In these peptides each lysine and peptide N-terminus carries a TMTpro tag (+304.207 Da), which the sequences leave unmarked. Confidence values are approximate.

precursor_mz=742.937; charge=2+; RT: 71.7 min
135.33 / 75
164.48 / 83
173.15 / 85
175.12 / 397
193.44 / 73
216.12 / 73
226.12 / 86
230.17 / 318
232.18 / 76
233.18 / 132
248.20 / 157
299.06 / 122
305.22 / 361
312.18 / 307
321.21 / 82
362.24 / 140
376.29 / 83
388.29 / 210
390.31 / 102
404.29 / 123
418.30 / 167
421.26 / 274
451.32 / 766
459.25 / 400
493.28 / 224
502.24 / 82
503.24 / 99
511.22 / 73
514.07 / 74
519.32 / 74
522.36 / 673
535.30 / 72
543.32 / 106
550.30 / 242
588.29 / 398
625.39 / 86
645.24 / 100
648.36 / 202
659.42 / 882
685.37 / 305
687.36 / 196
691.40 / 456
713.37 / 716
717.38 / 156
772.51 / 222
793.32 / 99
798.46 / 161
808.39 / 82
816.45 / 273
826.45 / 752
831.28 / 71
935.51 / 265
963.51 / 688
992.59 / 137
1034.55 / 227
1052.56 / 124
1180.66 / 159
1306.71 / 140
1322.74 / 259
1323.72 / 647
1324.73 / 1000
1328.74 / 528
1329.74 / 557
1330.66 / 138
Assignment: GMGYLHAK
Probability: 0.99
Other possibilities: none
Chemical formula: C55[13C]14H111N13[15N]4O16S
Explained intensity: 41%
Cleavages seen: 7 of 7
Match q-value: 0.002
Order taken from the database: none
Peak annotations: 451.32: y1, 522.36: y2, 659.42: y3, 772.51: y4, 992.59: y6, 362.24: b1, 493.28: b2, 550.30: b3, 713.37: b4, 826.45: b5, 963.51: b6, 1034.55: b7, 685.37: a4, 798.46: a5, 935.51: a6, 305.22: tag ion

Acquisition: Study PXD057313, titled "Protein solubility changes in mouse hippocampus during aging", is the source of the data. This one is from Mus musculus. Recorded for this sample: run type: fraction series; material: hippocampus; fraction: 10. For digestion, trypsin was used. The spectra come from Orbitrap Exploris 480, and fragmentation was by HCD.